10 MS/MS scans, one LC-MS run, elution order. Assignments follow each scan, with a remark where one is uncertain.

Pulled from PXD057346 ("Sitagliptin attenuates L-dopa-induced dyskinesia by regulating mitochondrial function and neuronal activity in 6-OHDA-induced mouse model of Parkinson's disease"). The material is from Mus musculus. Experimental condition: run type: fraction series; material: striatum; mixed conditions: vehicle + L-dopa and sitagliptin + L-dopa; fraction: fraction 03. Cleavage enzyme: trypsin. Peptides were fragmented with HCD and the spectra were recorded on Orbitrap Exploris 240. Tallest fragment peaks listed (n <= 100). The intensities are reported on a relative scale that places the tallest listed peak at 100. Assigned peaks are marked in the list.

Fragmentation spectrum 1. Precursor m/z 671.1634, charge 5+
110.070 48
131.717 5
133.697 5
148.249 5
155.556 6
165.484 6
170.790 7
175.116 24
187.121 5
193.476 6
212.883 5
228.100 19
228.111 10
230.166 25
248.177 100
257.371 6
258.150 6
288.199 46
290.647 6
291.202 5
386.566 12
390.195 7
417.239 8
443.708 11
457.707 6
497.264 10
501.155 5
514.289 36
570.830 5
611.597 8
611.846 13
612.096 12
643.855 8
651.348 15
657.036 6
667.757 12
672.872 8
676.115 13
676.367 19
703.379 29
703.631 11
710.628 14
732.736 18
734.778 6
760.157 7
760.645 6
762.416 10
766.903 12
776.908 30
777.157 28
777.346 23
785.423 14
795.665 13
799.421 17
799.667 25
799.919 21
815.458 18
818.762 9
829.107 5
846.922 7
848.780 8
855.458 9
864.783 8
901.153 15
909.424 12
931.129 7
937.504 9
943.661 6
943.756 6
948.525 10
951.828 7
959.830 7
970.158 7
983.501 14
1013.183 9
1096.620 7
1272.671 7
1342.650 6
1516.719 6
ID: none found
Measured neutral mass: 3350.781 Da

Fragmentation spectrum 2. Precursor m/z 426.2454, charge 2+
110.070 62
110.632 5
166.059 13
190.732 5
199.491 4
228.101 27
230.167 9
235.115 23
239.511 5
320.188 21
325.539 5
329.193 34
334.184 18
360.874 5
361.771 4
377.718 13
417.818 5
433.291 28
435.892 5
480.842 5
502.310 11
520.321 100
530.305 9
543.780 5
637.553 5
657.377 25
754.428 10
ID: not identified
Measured neutral mass: 850.476 Da

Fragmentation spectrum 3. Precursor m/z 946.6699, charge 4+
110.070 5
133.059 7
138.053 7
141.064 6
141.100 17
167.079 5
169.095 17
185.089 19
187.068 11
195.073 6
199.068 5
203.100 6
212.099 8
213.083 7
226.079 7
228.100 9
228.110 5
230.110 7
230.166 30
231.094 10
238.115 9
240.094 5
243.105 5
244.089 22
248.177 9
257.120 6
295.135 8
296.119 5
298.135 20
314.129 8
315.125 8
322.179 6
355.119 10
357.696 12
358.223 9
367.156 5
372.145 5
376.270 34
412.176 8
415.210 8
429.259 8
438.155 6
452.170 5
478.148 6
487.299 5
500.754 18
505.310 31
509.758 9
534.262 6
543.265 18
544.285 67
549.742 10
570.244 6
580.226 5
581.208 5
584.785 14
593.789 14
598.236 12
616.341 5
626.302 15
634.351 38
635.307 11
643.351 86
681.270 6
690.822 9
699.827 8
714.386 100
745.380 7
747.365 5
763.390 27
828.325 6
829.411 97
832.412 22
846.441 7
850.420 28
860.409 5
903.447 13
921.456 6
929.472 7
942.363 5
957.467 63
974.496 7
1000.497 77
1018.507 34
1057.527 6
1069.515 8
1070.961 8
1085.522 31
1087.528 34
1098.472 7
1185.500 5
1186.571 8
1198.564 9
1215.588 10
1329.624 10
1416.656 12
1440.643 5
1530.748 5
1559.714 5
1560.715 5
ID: no peptide assigned
Measured neutral mass: 3782.650 Da

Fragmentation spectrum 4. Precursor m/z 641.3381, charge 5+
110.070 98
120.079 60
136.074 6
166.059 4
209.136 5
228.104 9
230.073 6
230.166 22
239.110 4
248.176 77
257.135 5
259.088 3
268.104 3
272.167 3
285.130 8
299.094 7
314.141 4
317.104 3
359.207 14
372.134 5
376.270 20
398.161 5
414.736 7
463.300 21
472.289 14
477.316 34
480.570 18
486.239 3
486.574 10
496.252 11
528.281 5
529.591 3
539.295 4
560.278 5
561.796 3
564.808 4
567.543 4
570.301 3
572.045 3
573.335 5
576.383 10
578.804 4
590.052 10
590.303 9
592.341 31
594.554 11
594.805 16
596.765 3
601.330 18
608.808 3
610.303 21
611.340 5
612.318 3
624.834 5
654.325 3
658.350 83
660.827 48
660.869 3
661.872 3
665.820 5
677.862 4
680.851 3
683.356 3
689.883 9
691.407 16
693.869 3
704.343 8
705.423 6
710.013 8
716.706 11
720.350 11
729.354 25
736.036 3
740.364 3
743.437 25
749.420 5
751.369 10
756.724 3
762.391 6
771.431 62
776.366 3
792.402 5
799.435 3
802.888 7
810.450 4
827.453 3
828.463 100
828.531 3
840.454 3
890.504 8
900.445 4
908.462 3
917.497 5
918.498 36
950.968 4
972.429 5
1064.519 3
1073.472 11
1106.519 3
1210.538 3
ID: none found
Measured neutral mass: 3201.654 Da

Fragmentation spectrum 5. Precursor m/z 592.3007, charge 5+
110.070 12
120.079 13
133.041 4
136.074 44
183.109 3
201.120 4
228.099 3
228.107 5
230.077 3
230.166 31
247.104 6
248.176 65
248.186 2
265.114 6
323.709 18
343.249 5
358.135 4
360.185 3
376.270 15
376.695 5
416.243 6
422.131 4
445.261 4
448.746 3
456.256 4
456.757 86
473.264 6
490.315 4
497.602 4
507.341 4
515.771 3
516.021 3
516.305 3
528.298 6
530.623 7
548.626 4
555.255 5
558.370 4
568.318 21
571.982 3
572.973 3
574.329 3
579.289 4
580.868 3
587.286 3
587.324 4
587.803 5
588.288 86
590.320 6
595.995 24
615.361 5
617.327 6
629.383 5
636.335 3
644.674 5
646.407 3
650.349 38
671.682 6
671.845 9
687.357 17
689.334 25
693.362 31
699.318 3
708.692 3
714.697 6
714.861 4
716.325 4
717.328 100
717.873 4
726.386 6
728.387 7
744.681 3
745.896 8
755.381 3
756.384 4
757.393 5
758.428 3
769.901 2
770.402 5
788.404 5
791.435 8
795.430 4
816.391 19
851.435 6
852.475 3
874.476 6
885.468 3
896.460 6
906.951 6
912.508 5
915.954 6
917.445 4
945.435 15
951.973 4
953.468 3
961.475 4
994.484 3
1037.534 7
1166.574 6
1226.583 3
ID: no reliable match
Measured neutral mass: 2956.467 Da

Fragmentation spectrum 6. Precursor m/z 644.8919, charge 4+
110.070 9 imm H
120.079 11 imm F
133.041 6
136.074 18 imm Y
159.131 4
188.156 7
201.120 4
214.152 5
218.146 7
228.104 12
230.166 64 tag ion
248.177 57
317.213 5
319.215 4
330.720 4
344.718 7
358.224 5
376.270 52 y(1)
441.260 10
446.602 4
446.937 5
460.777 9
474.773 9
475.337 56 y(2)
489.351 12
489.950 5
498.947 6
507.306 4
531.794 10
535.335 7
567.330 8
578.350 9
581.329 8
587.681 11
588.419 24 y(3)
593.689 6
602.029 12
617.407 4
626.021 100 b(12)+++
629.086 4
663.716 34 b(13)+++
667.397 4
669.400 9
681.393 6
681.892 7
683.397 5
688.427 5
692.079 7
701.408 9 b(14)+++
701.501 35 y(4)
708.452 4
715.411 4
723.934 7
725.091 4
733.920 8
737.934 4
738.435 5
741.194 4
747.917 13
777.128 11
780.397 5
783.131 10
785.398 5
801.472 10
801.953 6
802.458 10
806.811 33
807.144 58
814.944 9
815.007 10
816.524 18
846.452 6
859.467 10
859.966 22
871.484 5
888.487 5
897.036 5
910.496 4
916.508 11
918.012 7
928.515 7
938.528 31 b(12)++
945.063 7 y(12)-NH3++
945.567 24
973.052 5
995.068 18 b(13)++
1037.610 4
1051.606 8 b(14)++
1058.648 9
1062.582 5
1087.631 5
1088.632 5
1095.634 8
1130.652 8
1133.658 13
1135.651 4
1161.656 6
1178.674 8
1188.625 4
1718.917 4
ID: (+229.16)-TLLNK(+229.16)AIHFYESLIVK(+229.16), probability 0.30; alternatively other, probability 0.70
Measured neutral mass: 2575.538 Da

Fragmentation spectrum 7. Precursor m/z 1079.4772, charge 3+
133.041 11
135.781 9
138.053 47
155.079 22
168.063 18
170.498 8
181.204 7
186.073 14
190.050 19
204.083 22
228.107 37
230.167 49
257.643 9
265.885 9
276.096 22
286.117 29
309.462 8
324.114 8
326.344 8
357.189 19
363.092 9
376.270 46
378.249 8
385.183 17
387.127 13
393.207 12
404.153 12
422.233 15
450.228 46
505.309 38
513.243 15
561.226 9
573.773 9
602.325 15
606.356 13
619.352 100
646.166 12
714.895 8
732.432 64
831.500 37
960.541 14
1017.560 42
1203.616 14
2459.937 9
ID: unassigned
Measured neutral mass: 3235.410 Da

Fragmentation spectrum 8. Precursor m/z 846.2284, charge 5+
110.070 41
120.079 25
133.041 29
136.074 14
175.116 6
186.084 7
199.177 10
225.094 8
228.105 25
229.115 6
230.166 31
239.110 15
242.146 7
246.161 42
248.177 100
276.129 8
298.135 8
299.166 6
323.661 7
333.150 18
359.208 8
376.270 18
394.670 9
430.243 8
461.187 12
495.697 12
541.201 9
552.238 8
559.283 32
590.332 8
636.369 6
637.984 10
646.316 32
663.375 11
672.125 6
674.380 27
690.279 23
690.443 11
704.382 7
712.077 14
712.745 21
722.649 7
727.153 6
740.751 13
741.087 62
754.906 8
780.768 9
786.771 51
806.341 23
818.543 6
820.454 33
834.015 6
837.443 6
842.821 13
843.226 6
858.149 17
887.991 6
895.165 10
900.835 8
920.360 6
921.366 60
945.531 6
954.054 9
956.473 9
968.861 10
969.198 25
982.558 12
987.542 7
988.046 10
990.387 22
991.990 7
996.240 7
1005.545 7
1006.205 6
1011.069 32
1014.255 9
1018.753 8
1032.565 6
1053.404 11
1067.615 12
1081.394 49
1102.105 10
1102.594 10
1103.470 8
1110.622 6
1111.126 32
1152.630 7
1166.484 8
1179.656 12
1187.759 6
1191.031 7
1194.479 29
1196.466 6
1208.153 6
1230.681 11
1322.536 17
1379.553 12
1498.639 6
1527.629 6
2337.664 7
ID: unidentified
Measured neutral mass: 4226.106 Da

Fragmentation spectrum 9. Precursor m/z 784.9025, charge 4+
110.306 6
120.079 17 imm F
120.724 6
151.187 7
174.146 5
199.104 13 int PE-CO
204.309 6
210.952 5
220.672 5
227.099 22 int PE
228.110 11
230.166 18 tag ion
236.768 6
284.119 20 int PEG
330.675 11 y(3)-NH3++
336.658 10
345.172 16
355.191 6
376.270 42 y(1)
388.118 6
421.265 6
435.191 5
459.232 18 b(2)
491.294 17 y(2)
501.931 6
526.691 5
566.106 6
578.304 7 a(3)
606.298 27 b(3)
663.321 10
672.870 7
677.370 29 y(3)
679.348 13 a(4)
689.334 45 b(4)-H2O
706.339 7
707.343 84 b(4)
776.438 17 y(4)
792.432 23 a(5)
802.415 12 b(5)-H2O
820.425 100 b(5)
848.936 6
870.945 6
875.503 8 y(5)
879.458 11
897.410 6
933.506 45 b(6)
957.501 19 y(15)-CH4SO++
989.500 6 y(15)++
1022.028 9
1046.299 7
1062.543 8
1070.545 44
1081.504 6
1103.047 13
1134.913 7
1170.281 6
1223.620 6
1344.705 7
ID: (+229.16)-DNFTLIPEGVNGIEERM(+15.99)TVVWDK(+229.16), probability 0.99
Calculated mass: 3135.6316 Da
Explained intensity: 68%
Bond coverage: 11 of 22
Measured neutral mass: 3135.581 Da

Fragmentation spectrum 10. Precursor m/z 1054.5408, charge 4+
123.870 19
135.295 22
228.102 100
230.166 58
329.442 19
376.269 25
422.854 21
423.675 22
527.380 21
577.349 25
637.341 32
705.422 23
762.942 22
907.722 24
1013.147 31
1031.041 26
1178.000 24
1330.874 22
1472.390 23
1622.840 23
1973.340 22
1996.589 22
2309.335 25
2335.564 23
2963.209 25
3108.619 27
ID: unidentified
Measured neutral mass: 4214.134 Da